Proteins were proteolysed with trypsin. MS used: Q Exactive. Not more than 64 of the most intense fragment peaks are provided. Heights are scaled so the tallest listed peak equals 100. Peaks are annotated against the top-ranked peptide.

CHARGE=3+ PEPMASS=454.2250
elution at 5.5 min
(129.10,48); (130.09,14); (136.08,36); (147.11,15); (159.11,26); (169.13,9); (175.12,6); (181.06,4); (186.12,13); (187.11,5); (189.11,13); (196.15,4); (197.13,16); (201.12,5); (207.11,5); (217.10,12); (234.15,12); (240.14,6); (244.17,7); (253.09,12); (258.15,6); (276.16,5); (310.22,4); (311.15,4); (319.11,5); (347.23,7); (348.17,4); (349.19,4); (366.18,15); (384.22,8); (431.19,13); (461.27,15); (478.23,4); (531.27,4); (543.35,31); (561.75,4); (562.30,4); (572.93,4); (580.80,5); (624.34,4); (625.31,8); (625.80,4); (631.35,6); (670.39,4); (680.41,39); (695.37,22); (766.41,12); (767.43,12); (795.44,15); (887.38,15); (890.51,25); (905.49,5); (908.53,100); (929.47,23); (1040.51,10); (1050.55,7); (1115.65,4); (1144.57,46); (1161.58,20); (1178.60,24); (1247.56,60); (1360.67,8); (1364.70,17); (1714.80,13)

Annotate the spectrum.
147.11: y1 +K
276.16: y2 +E
461.27: y4 +GK
624.34: y5 +Y
695.37: y6 +A
766.41: y7 +A
929.47: y8 +Y
1144.57: y10 +SQ
1247.56: y11 +C
217.10: b2 +IC
129.10: y1-H2O
130.09: y1-NH3
258.15: y2-H2O
1040.51: y9-NH3
189.11: a2
1360.67: precursor
319.11: int. CSQ
349.19: int. YGK
478.23: int. YGKE
136.08: imm(Y)

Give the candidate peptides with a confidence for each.
ICSQYAAYGKEK (0.99)

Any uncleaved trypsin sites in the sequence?
Cleavage did not occur after K10; the total is 1.

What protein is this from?
Vitamin D-binding protein (GC, Q3MHN5, Bos taurus), residues 219 to 230.